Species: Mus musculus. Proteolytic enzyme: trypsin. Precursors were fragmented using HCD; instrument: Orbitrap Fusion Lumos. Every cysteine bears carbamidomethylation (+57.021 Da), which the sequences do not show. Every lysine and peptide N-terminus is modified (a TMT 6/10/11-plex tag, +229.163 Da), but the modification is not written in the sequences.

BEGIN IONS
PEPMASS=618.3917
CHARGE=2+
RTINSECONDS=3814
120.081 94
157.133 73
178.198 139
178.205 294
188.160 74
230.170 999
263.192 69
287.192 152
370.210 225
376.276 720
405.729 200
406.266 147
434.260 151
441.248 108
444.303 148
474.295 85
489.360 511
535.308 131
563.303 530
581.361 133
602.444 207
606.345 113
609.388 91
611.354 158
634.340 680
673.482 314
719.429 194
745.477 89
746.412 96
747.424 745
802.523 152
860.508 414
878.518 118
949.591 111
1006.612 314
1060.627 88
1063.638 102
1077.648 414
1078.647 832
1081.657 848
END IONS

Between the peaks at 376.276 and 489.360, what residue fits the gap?
The step is 113.084; leucine or isoleucine (L/I) has residue mass 113.084 and matches it.

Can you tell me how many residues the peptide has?
7 amino acid residues.

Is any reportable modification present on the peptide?
No, none.

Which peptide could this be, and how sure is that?
GFEALLK
Confidence: very high

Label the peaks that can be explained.
cleaved tag (230.170); b5 (747.424); y1 (376.276); b4 (634.340); b3 (563.303); y2 (489.360); b6 (860.508); y4 (673.482); y3 (602.444); a5 (719.429); y5 (802.523); b1 (287.192); b2 (434.260); a2 (406.266); a3 (535.308); a4 (606.345); y6 (949.591); imm F (120.081); precursor-H2O++ (609.388)